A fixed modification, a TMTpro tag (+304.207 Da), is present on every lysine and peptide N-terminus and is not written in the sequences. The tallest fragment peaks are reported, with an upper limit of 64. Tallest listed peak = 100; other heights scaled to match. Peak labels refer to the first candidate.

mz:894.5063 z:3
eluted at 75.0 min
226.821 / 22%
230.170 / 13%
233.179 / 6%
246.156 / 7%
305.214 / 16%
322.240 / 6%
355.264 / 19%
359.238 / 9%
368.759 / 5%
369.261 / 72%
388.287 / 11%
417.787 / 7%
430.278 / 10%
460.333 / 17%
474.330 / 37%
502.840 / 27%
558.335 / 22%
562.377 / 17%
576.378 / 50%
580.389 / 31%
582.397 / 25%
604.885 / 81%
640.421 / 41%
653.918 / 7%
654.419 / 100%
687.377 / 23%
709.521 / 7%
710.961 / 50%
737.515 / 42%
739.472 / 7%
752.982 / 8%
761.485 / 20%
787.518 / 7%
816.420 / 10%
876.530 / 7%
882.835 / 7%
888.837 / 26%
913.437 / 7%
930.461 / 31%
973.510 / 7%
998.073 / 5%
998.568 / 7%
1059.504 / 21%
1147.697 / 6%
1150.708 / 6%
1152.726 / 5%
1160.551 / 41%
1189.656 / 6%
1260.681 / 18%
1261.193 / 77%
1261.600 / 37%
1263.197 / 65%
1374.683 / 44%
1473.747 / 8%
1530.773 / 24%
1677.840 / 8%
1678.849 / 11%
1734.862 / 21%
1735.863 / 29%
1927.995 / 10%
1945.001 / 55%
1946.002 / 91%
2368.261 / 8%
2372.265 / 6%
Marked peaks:
mz,ion
246.156,y2
359.238,y3
430.278,y4
558.335,y5
687.377,y6
816.420,y7
930.461,y8
1059.504,y9
1160.551,y10
1261.600,y11
1374.683,y12
1473.747,y13
1530.773,y14
1677.840,y15
1734.862,y16
1945.001,y18
737.515,b1
369.261,b1 2+
417.787,b2 2+
474.330,b3 2+
502.840,b4 2+
576.378,b5 2+
604.885,b6 2+
654.419,b7 2+
710.961,b8 2+
761.485,b9 2+
876.530,b11 2+
998.073,b13 2+
913.437,y8-NH3
709.521,a1
888.837,p-NH3 3+
305.214,intact tag
998.568,b13 2+ 13C
1678.849,y15 13C
1735.863,y16 13C
1946.002,y18 13C
Best hit: KPIGFGVLTTENEEQALAR (confidence 0.99)
Formula: C107[13C]14H199N27[15N]4O36
Error: -2.8 ppm
Bonds covered: 17 of 18
Organism: Bdellovibrio bacteriovorus
Observed mass: 2680.497 Da

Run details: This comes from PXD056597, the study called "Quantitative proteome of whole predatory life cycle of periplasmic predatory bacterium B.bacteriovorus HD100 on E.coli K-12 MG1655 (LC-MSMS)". Taxonomy: Bdellovibrio bacteriovorus HD100. Recorded for this sample: strain: HD100 and K-12 MG1655; material: cell pellet; genotype: wild type; medium: Ca/HEPES buffer. Proteolysis: trypsin. Instrument of acquisition: Orbitrap Fusion Lumos.